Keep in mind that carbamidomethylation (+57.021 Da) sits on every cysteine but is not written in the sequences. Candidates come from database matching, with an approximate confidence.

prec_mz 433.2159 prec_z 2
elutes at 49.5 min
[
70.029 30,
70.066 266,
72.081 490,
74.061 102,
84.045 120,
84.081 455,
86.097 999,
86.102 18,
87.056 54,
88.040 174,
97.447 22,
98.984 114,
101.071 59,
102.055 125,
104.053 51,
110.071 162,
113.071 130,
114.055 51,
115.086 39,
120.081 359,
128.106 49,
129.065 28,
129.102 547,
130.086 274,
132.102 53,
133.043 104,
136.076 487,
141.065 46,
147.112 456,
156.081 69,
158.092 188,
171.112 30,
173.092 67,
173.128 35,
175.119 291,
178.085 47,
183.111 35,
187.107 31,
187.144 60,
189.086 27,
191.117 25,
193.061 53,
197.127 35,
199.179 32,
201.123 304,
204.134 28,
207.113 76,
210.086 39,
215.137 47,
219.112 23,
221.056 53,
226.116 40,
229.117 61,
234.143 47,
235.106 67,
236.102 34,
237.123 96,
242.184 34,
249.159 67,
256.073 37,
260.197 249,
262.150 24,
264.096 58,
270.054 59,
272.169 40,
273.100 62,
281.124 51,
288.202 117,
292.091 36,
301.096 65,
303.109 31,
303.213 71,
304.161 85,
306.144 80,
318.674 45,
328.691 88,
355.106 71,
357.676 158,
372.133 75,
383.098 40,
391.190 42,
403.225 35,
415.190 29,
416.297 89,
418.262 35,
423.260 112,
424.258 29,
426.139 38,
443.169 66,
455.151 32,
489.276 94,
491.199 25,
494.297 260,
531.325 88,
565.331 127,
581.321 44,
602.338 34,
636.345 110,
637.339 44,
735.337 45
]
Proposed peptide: (+26)-NCAAYLK 90%
Monoisotopic mass: 864.4164 Da | Precursor mass error: +1.0 ppm | Explained intensity: 44% | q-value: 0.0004 | Neutral mass: 864.417 Da | Residues whose order the peaks leave open: none
Identified fragments: [(84.081, "imm. K-NH3"), (86.097, "imm. L/I"), (87.056, "imm. N"), (113.071, "a1"), (129.102, "y1-H2O"), (130.086, "y1-NH3"), (133.043, "imm. C(cam)"), (136.076, "imm. Y"), (141.065, "b1"), (147.112, "y1"), (242.184, "y2-H2O"), (260.197, "y2"), (273.100, "a2"), (301.096, "b2"), (306.144, "internal AAY"), (355.106, "b3-NH3"), (372.133, "b3"), (423.260, "y3"), (426.139, "b4-NH3"), (443.169, "b4"), (494.297, "y4"), (565.331, "y5")]

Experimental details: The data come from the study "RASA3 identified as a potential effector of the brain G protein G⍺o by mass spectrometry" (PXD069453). This one is from Mus musculus. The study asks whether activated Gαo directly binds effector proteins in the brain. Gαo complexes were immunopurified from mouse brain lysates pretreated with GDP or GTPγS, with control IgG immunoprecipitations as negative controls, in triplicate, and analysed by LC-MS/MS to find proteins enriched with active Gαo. Experimental condition: material: whole brain lysate immunoprecipitate; treatment: anti-Gαo IP, GDP; dose: 100 µM nucleotide; extract: gel plug in-gel tryptic digest. Proteins were cut into peptides with trypsin. Data were collected with HCD fragmentation on Q Exactive Plus.